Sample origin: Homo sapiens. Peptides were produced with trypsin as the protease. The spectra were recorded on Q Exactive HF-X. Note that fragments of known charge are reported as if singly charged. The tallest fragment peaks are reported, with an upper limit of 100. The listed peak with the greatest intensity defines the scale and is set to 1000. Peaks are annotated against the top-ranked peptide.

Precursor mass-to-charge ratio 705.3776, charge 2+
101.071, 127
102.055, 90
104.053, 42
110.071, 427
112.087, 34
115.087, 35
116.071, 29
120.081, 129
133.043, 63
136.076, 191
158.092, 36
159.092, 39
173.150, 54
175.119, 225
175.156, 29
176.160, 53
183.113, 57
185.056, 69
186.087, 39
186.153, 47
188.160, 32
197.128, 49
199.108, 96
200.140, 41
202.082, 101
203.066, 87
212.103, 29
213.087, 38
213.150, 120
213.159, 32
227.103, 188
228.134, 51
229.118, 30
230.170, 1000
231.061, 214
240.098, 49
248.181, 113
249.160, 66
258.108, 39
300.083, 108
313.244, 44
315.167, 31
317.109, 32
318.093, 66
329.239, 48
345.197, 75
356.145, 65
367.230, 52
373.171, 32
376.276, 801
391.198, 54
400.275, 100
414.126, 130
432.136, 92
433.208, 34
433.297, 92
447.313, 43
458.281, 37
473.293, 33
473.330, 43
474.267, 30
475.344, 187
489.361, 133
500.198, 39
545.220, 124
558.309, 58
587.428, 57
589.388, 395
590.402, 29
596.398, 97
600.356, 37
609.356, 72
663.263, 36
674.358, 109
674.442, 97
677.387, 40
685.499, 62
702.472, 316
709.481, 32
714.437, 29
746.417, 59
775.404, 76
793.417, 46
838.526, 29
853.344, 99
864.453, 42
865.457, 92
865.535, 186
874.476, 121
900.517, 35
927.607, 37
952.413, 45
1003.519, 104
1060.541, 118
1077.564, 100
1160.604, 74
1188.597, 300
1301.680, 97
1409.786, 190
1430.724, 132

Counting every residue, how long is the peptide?
10 amino acid residues.

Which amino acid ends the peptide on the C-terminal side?
Lysine, symbol K.

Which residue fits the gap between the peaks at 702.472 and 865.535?
Observed 163.063, residue mass 163.063, matched to tyrosine (Y).

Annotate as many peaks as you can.
136.076 [Imm-Y] | 203.066 [a2] | 230.170 [tag ion] | 231.061 [b2] | 300.083 [b3-H2O] | 315.167 [internal-SNL] | 317.109 [internal-DSN] | 318.093 [b3] | 376.276 [y1] | 391.198 [internal-NLY] | 414.126 [b4-H2O] | 432.136 [b4] | 475.344 [y2] | 545.220 [b5] | 589.388 [y3] | 702.472 [y4] | 865.535 [y5]

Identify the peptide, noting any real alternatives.
  DDSNLYINVK(tmt) [99%]

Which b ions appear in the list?
b2, b3, b4 and b5.

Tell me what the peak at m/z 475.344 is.
The ion at m/z 475.344 is y2, corresponding to the last 2 residues (VK), charge 1+.

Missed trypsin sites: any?
No.

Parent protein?
C-1-tetrahydrofolate synthase, cytoplasmic (MTHFD1, P11586), residues 47 to 56.